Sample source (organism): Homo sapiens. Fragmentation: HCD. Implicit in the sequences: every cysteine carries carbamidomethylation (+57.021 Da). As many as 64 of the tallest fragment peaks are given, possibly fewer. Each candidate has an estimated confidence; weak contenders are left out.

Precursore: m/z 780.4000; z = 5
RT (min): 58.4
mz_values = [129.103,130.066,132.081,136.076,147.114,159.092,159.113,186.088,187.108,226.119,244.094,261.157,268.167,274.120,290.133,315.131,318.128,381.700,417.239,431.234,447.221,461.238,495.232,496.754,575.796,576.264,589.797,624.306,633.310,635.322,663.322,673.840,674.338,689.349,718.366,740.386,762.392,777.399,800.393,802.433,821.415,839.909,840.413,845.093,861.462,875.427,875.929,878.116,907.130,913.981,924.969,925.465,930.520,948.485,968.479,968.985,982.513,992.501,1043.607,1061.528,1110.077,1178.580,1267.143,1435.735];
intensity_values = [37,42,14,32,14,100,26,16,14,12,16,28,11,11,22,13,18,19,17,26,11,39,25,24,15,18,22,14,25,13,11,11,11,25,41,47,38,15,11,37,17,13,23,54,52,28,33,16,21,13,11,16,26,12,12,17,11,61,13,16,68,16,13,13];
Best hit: EEVVRRDKNHPAVVM[Oxidation]WSVANEPASHLESAGYYLK (prob. 0.60); alternatively other (prob. 0.40)
Observed mass: 3896.964 Da
Ion assignments: 129.103 is y1-H2O, 136.076 is Imm-Y, 147.114 is y1, 159.092 is Imm-W, 718.366 is y13(2+), 839.909 is y15(2+), 840.413 is y15(2+) isotope, 875.427 is y16(2+), 875.929 is y16(2+) isotope, 924.969 is y17(2+), 925.465 is y17(2+) isotope, 968.479 is y18(2+), 968.985 is y18(2+) isotope, 1061.528 is y19(2+), 1435.735 is y13